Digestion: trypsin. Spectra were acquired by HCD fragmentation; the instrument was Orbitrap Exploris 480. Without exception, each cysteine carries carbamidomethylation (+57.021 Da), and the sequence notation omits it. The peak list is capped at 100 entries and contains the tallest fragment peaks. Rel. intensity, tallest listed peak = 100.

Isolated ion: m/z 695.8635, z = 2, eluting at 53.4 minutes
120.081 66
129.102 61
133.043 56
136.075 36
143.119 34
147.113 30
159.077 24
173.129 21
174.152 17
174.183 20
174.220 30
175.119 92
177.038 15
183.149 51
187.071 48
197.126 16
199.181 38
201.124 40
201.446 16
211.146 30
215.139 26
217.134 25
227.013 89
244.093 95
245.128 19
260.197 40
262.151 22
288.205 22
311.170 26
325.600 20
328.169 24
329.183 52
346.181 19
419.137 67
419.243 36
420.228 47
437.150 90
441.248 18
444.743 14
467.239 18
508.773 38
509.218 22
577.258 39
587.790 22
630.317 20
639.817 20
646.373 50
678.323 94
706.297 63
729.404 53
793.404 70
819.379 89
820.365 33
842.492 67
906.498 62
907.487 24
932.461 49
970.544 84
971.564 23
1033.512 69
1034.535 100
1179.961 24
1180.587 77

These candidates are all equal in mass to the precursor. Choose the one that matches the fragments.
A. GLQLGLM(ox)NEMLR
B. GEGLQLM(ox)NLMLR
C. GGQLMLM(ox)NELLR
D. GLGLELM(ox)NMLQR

GEGLQLM(ox)NLMLR (B). How many b and y ions does each candidate match? 4 for A, 8 for B, 2 for C and 1 for D.

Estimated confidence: 99%
Peak assignments:
  159.08 a2
  175.12 y1
  187.07 b2
  244.09 b3
  288.21 y2
  419.24 y3
  646.37 y5
  729.40 y6-CH4SO
  793.40 y6
  842.49 y7-CH4SO
  906.50 y7
  970.54 y8-CH4SO